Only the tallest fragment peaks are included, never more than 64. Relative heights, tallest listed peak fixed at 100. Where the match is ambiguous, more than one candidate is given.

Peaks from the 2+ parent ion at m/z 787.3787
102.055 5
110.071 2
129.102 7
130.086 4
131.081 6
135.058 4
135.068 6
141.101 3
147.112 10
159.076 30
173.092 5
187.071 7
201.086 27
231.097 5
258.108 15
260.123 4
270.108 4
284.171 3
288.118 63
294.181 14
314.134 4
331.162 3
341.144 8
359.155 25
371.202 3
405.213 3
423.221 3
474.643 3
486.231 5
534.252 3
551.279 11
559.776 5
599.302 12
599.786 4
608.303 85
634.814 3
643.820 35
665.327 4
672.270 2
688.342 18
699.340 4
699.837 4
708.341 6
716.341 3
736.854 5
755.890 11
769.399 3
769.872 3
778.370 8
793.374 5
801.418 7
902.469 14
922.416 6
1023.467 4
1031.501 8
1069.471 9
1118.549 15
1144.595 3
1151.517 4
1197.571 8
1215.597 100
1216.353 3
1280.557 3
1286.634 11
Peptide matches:
  TGEAPSETLHQEFK 0.99
PTMs: none; Chemical formula: C68H104N18O25; Error: +0.5 ppm; Matched intensity: 90%; Bonds covered: 13 of 13; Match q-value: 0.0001
Identified fragments: 1215.597: y10, 608.303: y10^2, 288.118: b3, 643.820: y11^2, 159.076: b2, 201.086: int(EA), 359.155: b4, 688.342: y5, 1118.549: y9, 258.108: int(QE), 294.181: y2, 902.469: y7, 599.302: y10-H2O^2, 551.279: y4, 1286.634: y11, 147.112: y1, 1197.571: y10-H2O, 778.370: precursor-H2O^2, 341.144: b4-H2O, 1031.501: y8, 187.071: int(GE), 801.418: y6, 129.102: y1-H2O, 131.081: a2, 708.341: y12^2, 559.776: y9^2, 102.055: imm. E, 736.854: y13^2, 173.092: int(EA-CO), 231.097: int(ET), 1151.517: b11, 599.786: y10-NH3^2, 314.134: int(PSE), 665.327: int(PSETLH), 260.123: a3, 699.837: y12-NH3^2, 130.086: y1-NH3, 270.108: b3-H2O, 699.340: y12-H2O^2, 1023.467: b10, 1280.557: b12, 423.221: y3, 534.252: y4-NH3, 634.814: y11-H2O^2, 331.162: a4, 405.213: y3-H2O, 110.071: imm. H

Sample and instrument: Organism of origin: Marchantia polymorpha. The sample: run type: fraction series; material: thallus with rhizoids; pooled conditions: Tak-1, Tak-2, Mpfer-1, Mpmri-1; extract: strong cation exchange fractionation; fraction: SCX fraction 7. Digestion protease: trypsin. Precursors were fragmented using HCD; instrument: Q Exactive Plus.